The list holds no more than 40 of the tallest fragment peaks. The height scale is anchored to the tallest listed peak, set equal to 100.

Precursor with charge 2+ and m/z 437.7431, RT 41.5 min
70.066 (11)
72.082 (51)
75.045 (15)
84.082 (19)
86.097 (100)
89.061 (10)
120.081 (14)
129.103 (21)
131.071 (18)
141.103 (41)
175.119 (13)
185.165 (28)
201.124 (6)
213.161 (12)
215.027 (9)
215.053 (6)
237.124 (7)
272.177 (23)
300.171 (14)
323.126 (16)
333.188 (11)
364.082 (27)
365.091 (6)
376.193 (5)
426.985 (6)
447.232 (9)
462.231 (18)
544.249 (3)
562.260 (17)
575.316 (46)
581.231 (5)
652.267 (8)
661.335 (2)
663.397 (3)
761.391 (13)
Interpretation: IWIESAR
Assignment confidence: confident
Formula: C40H63N11O11
Monoisotopic mass: 873.4709 Da
Precursor mass error: +0.9 ppm
Matched intensity: 39%
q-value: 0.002
Protein match: Glideosome-associated connector (PF3D7_1361800, A0A5K1K8J3)
Neutral mass: 873.472 Da
Ions assigned: {"175.119": "y(1)", "333.188": "y(3)", "462.231": "y(4)", "575.316": "y(5)", "761.391": "y(6)", "300.171": "b(2)", "272.177": "a(2)", "86.097": "immonium L/I"}

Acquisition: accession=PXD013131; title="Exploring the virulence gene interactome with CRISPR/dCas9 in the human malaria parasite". The biological material was derived from Plasmodium falciparum 3D7. Experimental condition: strain: 3D7. Protein digestion was performed with trypsin. Recorded with HCD fragmentation (instrument: Q Exactive HF-X).